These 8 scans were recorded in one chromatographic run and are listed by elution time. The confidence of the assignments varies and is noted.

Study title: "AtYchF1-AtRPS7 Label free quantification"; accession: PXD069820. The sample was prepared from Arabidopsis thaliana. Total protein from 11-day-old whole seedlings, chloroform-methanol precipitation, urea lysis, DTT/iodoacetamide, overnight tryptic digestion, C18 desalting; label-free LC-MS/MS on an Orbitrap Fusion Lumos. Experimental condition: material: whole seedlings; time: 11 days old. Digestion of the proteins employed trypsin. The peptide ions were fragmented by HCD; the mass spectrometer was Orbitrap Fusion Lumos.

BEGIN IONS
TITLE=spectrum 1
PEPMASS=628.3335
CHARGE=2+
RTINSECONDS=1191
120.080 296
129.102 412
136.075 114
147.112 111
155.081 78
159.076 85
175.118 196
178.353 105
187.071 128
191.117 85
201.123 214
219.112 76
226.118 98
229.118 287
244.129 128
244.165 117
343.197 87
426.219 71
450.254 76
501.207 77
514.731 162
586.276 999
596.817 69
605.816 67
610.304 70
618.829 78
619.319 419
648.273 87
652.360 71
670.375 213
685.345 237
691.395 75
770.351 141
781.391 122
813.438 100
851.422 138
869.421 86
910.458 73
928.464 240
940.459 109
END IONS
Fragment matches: {"int(PG)": 155.08, "y1": 175.12, "a2": 201.12, "b2": 229.12, "int(DK)": 244.13, "int(VDK)": 343.20, "y5": 586.28, "parent-H2O^2+": 619.32, "b6-H2O": 652.36, "b6": 670.38, "y6": 685.35, "y7": 813.44, "y8-H2O": 910.46, "y8": 928.46}
Proposed peptide: DLVDKVPPGC(+57.02)R (0.85) or something else (0.15)

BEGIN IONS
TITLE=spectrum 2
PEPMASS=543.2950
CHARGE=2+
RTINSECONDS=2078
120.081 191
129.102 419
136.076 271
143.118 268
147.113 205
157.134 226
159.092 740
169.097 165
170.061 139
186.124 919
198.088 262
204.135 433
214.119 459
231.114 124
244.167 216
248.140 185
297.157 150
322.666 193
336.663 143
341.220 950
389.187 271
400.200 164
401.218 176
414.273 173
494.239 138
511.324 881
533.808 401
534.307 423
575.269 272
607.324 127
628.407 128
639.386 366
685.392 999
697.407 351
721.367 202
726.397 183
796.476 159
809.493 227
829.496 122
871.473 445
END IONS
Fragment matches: {"y1-H2O": 129.10, "y1": 147.11, "W immonium": 159.09, "a2": 186.12, "y2": 204.14, "b2": 214.12, "b3": 400.20, "y7": 685.39, "y8": 871.47}
Proposed peptide: NVWPAIEAGK selected as M+1 (0.65) or something else (0.35)

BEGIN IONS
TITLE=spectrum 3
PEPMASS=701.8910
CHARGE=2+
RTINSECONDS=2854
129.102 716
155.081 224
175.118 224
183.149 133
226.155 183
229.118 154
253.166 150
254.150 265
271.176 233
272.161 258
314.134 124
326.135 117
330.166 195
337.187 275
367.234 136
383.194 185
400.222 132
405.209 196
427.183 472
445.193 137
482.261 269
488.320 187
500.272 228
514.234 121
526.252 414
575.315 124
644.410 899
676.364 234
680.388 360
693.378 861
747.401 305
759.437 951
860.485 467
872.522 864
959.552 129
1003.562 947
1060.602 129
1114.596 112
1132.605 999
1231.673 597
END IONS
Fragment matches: {"y1": 175.12, "int(VE)": 229.12, "b2-H2O": 253.17, "b2-NH3": 254.15, "b2": 271.18, "b3-NH3": 383.19, "b3": 400.22, "y4": 488.32, "b4-NH3": 514.23, "y6": 644.41, "parent-NH3^2+": 693.38, "y7": 759.44, "y8": 872.52, "y9": 1003.56, "y10-H2O": 1114.60, "y10": 1132.61, "y11": 1231.67}
Proposed peptide: (+43.01)-KVEMLDGVTIVR (0.85) or K(+43.01)VEMLDGVTIVR (0.05)
The site of the modification is ambiguous.

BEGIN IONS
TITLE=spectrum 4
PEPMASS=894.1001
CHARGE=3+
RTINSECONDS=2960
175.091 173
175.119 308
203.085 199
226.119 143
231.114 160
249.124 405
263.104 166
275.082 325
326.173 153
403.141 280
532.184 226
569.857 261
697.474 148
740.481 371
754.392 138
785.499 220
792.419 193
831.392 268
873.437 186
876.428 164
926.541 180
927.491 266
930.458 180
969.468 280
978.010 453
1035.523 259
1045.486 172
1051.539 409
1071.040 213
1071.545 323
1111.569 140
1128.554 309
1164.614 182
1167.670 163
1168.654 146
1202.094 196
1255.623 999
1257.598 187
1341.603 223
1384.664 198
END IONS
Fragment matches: {"y1": 175.12, "a2": 249.12, "y13^2+": 792.42, "y16^2+": 927.49, "y17^2+": 978.01, "y18^2+": 1035.52, "y8-NH3": 1051.54, "y19^2+": 1071.04, "y19^2+ 13C": 1071.55, "y20^2+": 1128.55, "y21^2+": 1202.09}
Proposed peptide: EFFDADTGNVVSTEVIFHENPRR selected as M+1 (0.90)

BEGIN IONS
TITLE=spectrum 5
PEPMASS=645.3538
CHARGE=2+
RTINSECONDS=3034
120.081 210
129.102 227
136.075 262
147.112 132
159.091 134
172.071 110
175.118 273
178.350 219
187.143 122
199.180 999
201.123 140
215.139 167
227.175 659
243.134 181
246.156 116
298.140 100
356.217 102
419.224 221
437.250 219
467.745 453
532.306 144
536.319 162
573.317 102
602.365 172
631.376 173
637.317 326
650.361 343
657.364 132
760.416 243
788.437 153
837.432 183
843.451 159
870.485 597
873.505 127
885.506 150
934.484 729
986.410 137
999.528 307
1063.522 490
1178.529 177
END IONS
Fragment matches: {"y1": 175.12, "a2": 199.18, "int(SL)": 201.12, "int(IE-CO)": 215.14, "b2": 227.18, "int(IE)": 243.13, "y2": 246.16, "b3": 356.22, "y8^2+": 467.75, "y5-CH4SO": 573.32, "y5": 637.32, "y7": 837.43, "y8-CH4SO": 870.49, "y8": 934.48, "y9-CH4SO": 999.53, "y9": 1063.52}
Proposed peptide: IIEPSLM(+15.99)MLAR (0.55) or IIEPSLMM(+15.99)LAR (0.45)
The site of the modification is ambiguous.

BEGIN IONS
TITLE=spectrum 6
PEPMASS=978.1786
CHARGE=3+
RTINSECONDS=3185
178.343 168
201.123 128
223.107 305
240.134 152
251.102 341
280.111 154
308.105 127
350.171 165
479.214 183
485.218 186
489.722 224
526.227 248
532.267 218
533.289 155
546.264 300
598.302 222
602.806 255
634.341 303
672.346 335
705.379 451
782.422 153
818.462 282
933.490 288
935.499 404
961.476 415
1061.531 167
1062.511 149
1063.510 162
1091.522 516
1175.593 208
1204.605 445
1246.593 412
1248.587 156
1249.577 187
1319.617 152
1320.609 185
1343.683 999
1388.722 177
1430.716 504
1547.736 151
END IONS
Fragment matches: {"int(IS)": 201.12, "a2": 223.11, "b2": 251.10, "b3": 350.17, "b4": 479.21, "int(PNC(+57.02)I)": 485.22, "b8^2+": 489.72, "int(PANQD)": 526.23, "y5": 533.29, "b9^2+": 546.26, "int(PNC(+57.02)II)": 598.30, "b10^2+": 602.81, "y6": 634.34, "y13^2+": 672.35, "y7": 705.38, "y8": 818.46, "y9": 933.49, "b9": 1091.52, "y11": 1175.59, "b10": 1204.61, "y13": 1343.68, "b12": 1388.72, "y14": 1430.72}
Proposed peptide: SYVEKPNC(+57.02)IILAISPANQDIATSDAIK selected as M+1 (0.90)

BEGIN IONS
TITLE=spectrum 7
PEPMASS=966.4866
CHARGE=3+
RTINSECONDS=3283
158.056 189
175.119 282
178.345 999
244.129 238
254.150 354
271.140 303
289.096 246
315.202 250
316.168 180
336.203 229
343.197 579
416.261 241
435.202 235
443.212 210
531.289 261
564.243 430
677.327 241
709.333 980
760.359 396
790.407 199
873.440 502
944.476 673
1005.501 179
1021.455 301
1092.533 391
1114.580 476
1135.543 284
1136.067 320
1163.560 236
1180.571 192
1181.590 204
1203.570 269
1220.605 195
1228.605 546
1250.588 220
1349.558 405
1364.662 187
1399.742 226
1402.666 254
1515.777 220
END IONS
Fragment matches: {"y1": 175.12, "b3": 336.20, "y3": 416.26, "y4": 531.29, "y6": 760.36, "y7": 873.44, "y8": 944.48, "y10": 1114.58, "b11-H2O": 1163.56, "b11": 1181.59, "b12-H2O": 1250.59, "b13-NH3": 1364.66, "y12": 1402.67, "y13": 1515.78}
Proposed peptide: VVHLVNSTSDESLLC(+57.02)QGLALNDDLQR selected as M+1 (0.85) or something else (0.15)

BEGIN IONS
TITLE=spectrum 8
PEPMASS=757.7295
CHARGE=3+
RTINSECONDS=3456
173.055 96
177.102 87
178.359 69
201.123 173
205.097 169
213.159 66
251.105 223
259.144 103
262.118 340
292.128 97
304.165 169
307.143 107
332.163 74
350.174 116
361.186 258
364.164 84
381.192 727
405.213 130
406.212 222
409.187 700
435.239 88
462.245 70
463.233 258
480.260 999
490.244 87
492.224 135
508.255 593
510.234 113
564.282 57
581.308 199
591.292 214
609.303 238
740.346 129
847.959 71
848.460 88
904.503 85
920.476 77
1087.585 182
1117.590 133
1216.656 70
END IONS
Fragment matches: {"b1": 173.06, "y15^2+": 847.96, "y15^2+ 13C": 848.46, "y16^2+": 904.50, "y10": 1117.59, "y11": 1216.66}
Proposed peptide: (+43.01)-EYQIIDHLVGPTLKDEVMK (0.40) or something else (0.60)